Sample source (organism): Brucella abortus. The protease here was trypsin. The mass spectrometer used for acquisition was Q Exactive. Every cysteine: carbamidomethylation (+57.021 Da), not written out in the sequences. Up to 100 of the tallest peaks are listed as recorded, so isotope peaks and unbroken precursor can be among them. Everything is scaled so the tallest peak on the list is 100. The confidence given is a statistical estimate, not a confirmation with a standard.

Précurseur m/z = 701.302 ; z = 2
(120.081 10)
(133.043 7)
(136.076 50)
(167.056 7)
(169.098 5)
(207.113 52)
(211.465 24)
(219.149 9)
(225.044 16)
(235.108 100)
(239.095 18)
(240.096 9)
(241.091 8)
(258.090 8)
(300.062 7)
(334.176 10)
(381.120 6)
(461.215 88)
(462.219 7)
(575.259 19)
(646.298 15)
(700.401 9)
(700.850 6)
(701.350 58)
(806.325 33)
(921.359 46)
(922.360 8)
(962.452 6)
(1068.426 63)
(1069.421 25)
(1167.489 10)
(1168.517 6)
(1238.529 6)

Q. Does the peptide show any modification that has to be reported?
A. No modification to report.

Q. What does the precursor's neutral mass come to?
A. Using (m/z − 1.00728) × 2, the mass is 1400.589 Da.

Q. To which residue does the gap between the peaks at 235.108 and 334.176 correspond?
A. Gap 99.068: valine (V), residue mass 99.068.

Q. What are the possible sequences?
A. YAVFDCANPCGK (confident, 99%)

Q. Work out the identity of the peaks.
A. {"120.08": "immonium F", "133.04": "immonium C(cam)", "136.08": "immonium Y", "207.11": "a2", "235.11": "b2", "258.09": "internal PC", "334.18": "b3", "461.22": "y4", "462.22": "y4 isotope", "575.26": "y5", "646.30": "y6", "806.33": "y7", "921.36": "y8", "922.36": "y8 isotope", "1068.43": "y9", "1069.42": "y9 isotope", "1167.49": "y10", "1238.53": "y11"}

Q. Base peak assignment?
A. That peak, m/z 235.108, is b2: the first 2 residues (YA), charge 1+.

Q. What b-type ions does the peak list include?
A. b2 and b3.

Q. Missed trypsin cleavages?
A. Zero.

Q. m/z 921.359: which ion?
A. The peak at m/z 921.359 is the ion y8, which here means the last 8 residues (DCANPCGK), charge 1+.